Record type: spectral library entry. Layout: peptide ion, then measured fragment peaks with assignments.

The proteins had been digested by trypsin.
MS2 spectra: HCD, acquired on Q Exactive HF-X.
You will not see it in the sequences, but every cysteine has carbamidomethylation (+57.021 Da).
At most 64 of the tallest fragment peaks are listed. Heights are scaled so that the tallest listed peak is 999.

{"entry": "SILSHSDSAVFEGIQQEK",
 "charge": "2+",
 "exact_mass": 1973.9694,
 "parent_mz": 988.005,
 "Mz": [109.775, 109.831, 110.073, 129.104, 147.115, 173.131, 201.126, 210.027, 225.101, 258.149, 276.159, 314.211, 356.145, 386.215, 387.193, 401.246, 404.219, 469.232, 470.235, 510.311, 514.269, 515.254, 520.296, 532.280, 538.308, 543.324, 625.339, 645.366, 686.411, 702.389, 722.366, 740.366, 778.880, 787.888, 822.393, 827.404, 831.411, 873.419, 878.946, 879.432, 880.425, 887.947, 898.438, 900.424, 969.442, 970.467, 978.504, 979.501, 997.509, 1077.572, 1102.601, 1113.562, 1144.580, 1148.617, 1231.639, 1235.640, 1273.622, 1330.646, 1350.668, 1437.704, 1443.727, 1571.807, 1574.770, 1661.802],
 "relInt": [188, 143, 217, 146, 150, 282, 471, 85, 227, 118, 153, 161, 111, 129, 160, 76, 239, 80, 80, 250, 117, 228, 251, 400, 276, 118, 247, 88, 74, 577, 138, 303, 102, 569, 84, 136, 728, 86, 79, 79, 158, 467, 262, 113, 236, 201, 634, 999, 477, 249, 120, 78, 180, 166, 124, 239, 238, 132, 257, 578, 205, 115, 144, 129],
 "ann": ["", "", "H immonium", "y1-H2O", "y1", "a2", "b2", "", "internal SH", "y2-H2O", "y2", "b3", "", "", "y3-NH3", "b4", "y3", "", "", "a5", "y4-H2O", "y4-NH3", "b5-H2O", "y4", "b5", "", "b6", "y5", "", "y6", "b14++", "b7", "y14-H2O++", "y14++", "y15-H2O++", "b8", "y15++", "", "y16-H2O++", "y16-NH3++", "b9-H2O", "y16++", "b9", "", "", "", "y8", "b10-H2O", "b10", "y9", "", "", "b11", "y10", "", "y11", "b12", "b13", "y12", "y13", "b14", "b15", "y14", "y15"]}
Confidence in the match: 0.99

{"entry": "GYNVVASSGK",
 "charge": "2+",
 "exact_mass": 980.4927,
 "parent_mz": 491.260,
 "Mz": [104.055, 105.068, 115.052, 129.104, 136.078, 143.120, 145.063, 157.063, 167.047, 174.090, 175.122, 185.058, 186.126, 187.147, 193.100, 202.085, 204.137, 214.121, 215.142, 221.095, 241.097, 242.078, 246.159, 258.149, 259.107, 268.079, 291.170, 296.164, 297.124, 313.192, 314.148, 317.199, 335.140, 341.187, 359.198, 363.167, 373.122, 378.205, 395.210, 410.707, 439.219, 449.242, 464.208, 473.729, 477.230, 479.230, 482.736, 548.311, 567.259, 590.316, 591.319, 624.283, 633.302, 647.382, 707.317, 721.359, 722.362, 725.331, 735.316, 744.396, 761.427, 778.379, 779.383, 858.387],
 "relInt": [57, 70, 138, 101, 271, 49, 105, 182, 54, 70, 234, 142, 164, 68, 583, 354, 78, 53, 113, 172, 90, 87, 74, 182, 419, 53, 107, 56, 679, 52, 71, 161, 211, 55, 89, 50, 110, 141, 328, 67, 108, 308, 54, 55, 614, 160, 120, 492, 183, 513, 738, 785, 88, 158, 55, 63, 185, 999, 69, 51, 220, 188, 652, 82],
 "ann": ["", "", "", "y1-H2O", "Y immonium", "", "", "", "", "", "", "", "y2-H2O", "", "a2", "", "y2", "", "", "b2", "", "", "", "", "", "", "y3", "", "", "internal NVV", "", "", "b3", "", "", "", "", "y4", "", "", "", "y5", "", "", "", "", "", "y6", "", "", "", "", "", "y7", "", "", "", "", "", "y8-NH3", "y8", "b8", "", ""]}
Confidence in the match: 0.99

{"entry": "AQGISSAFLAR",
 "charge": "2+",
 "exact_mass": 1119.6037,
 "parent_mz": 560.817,
 "Mz": [101.073, 102.057, 104.055, 110.073, 120.083, 129.104, 130.089, 136.078, 143.120, 147.115, 166.065, 173.131, 175.122, 183.079, 197.131, 200.106, 200.139, 201.126, 216.101, 217.085, 228.137, 240.101, 242.154, 244.169, 246.159, 257.128, 265.134, 283.144, 319.115, 325.191, 331.130, 341.191, 342.220, 345.231, 358.214, 416.269, 444.212, 461.259, 506.322, 516.298, 543.298, 554.256, 577.355, 579.333, 586.376, 587.380, 608.326, 653.338, 657.414, 658.417, 664.388, 707.391, 728.403, 751.420, 767.377, 770.502, 771.504, 799.448, 864.506, 880.458, 921.529, 1032.562, 1053.489, 1124.536],
 "relInt": [381, 83, 103, 119, 196, 214, 73, 260, 97, 128, 163, 192, 292, 308, 121, 539, 74, 209, 97, 69, 75, 87, 79, 181, 114, 448, 129, 75, 141, 81, 147, 83, 133, 106, 126, 318, 74, 76, 76, 82, 66, 80, 101, 202, 161, 231, 82, 89, 139, 341, 186, 94, 181, 882, 210, 68, 176, 72, 134, 67, 999, 72, 66, 75],
 "ann": ["Q immonium", "", "", "", "F immonium", "", "", "", "", "", "", "internal IS-CO", "y1", "b2-NH3", "", "b2", "", "internal IS", "", "", "", "b3-NH3", "", "", "y2", "b3", "", "", "", "", "", "", "y3-NH3", "", "", "", "", "", "", "y10-H2O++", "", "", "y5", "", "", "", "", "", "", "", "y6", "", "", "y7", "", "", "", "", "y8", "", "y9", "y10-NH3", "", ""]}
Confidence in the match: 0.99

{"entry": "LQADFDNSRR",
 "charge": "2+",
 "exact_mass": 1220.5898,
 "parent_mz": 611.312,
 "Mz": [110.074, 120.082, 127.089, 129.104, 130.088, 131.119, 136.077, 145.099, 147.115, 155.084, 169.136, 171.078, 171.114, 173.094, 175.122, 187.110, 189.088, 210.027, 217.086, 242.153, 244.132, 245.080, 254.152, 266.152, 266.656, 300.918, 300.958, 313.191, 349.210, 355.071, 356.075, 397.705, 403.735, 464.241, 488.771, 503.290, 532.301, 554.759, 593.786, 594.291, 596.317, 602.297, 602.806, 632.654, 645.329, 664.350, 713.022, 732.037, 794.393, 806.459, 808.395, 818.390, 863.471, 879.418, 899.943, 905.426, 909.424, 948.472, 963.447, 976.535, 980.449, 1004.484, 1020.498, 1065.507],
 "relInt": [281, 203, 685, 711, 266, 240, 184, 123, 377, 769, 121, 166, 183, 125, 484, 128, 208, 122, 518, 482, 160, 181, 157, 126, 278, 136, 142, 162, 127, 199, 334, 999, 129, 133, 376, 120, 337, 214, 127, 136, 187, 242, 314, 204, 410, 158, 250, 597, 174, 151, 276, 163, 131, 215, 173, 521, 217, 185, 320, 646, 180, 183, 126, 143],
 "ann": ["", "F immonium", "", "", "", "", "", "", "", "", "", "", "", "", "y1", "", "", "", "", "b2", "", "", "", "", "", "", "", "b3", "", "", "", "y6++", "", "", "", "", "y4", "y9++", "", "", "", "precursor-H2O++", "precursor-NH3++", "", "", "", "", "", "y6", "", "", "", "", "", "", "", "y7", "", "y8-NH3", "", "y8", "", "", ""]}
Confidence in the match: 0.99